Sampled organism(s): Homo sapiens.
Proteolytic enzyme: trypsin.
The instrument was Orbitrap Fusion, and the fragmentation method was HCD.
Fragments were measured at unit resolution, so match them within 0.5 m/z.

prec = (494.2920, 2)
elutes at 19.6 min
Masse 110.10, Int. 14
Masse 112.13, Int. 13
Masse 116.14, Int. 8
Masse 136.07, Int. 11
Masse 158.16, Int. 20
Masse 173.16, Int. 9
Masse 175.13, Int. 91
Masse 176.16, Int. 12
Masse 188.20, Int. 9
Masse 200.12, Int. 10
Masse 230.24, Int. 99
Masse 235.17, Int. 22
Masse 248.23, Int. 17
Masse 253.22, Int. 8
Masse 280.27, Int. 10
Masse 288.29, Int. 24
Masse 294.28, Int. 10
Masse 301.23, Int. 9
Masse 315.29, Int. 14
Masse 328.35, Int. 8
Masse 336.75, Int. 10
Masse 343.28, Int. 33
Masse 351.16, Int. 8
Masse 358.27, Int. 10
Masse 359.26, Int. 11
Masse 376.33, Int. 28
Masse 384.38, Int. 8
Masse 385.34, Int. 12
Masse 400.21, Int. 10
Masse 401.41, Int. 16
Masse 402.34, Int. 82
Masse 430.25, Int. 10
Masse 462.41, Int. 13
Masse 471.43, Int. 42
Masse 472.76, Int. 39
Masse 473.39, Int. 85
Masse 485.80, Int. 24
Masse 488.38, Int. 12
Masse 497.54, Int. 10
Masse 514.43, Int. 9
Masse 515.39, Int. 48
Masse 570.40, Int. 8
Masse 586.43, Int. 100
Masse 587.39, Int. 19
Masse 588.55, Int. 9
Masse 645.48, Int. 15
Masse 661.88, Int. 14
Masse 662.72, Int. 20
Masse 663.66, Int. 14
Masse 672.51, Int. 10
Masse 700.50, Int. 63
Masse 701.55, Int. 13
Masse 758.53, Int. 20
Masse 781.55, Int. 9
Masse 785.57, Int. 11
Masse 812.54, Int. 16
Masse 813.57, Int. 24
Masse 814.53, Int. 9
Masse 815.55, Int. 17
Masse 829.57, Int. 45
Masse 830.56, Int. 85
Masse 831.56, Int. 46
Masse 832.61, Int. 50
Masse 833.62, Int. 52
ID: [TMT6plex]-GDALNLR
Est. probability: 0.98
Modifications: a TMT 6/10/11-plex tag on the N-terminus | Chemical formula: C39[13C]4H75N12[15N]O13 | Theoretical neutral mass: 986.5712 Da | Mass error: -1.8 ppm | Share of listed intensity explained: 36% | Bond coverage: 4 of 6 | Measured neutral mass: 986.569 Da | Order not shown by the fragments: G1-D2, L4-N5
Marked peaks:
y1	175.13
y2	288.29
y4	515.39
y5	586.43
b3	473.39
b5	700.50
b6	813.57
y1-NH3	158.16
y3-NH3	385.34
b2-H2O or y3-H2O	384.38
y3 or b2	402.34
y5 isotope	587.39
b6 isotope	814.53